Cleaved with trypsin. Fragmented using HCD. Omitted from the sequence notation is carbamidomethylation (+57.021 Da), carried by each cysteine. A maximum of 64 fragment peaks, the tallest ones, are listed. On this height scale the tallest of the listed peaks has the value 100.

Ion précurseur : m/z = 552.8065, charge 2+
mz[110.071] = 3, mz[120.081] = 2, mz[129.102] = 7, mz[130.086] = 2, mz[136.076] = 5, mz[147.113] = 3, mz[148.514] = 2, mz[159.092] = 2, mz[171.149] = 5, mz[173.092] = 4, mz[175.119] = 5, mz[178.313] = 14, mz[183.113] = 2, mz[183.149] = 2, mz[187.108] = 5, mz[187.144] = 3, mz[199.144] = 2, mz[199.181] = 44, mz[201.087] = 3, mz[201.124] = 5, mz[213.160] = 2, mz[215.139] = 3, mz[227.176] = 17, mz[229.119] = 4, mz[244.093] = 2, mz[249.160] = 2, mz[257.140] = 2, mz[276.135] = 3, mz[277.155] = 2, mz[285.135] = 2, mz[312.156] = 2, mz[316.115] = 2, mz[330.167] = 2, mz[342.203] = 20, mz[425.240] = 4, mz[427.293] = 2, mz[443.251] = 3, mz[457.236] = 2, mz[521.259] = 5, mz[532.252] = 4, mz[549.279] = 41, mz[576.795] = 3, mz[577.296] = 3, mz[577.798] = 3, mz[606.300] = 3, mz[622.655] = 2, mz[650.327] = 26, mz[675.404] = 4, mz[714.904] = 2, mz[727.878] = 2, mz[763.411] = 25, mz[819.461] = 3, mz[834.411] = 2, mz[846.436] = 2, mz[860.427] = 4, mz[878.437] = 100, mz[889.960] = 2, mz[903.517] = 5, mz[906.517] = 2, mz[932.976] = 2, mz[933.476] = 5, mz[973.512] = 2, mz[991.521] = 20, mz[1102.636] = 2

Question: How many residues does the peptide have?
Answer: Peptide length = 9 residues.

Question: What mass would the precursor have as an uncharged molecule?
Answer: 1103.598 Da, calculated as (m/z − 1.00728) × 2.

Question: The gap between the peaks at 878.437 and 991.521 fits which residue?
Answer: That is a gap of 113.084, so it matches leucine or isoleucine (L/I) (residue mass 113.084).

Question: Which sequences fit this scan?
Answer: ILDLTPNYR
Conf.: 0.99

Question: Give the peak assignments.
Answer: 175.119 [y1 +R], 549.279 [y4 +PNY], 650.327 [y5 +T], 763.411 [y6 +L], 878.437 [y7 +D], 991.521 [y8 +L], 227.176 [b2 +IL], 342.203 [b3 +D], 532.252 [y4-NH3], 860.427 [y7-H2O], 973.512 [y8-H2O], 199.181 [a2], 187.144 [internal LT-CO], 201.124 [internal LD-CO], 215.139 [internal LT], 229.119 [internal LD], 312.156 [internal DLT-H2O], 330.167 [internal DLT], 443.251 [internal LDLT], 136.076 [immonium Y]

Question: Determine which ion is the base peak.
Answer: The annotation at m/z 878.437 is y7, which stands for the last 7 residues (DLTPNYR), charge 1+.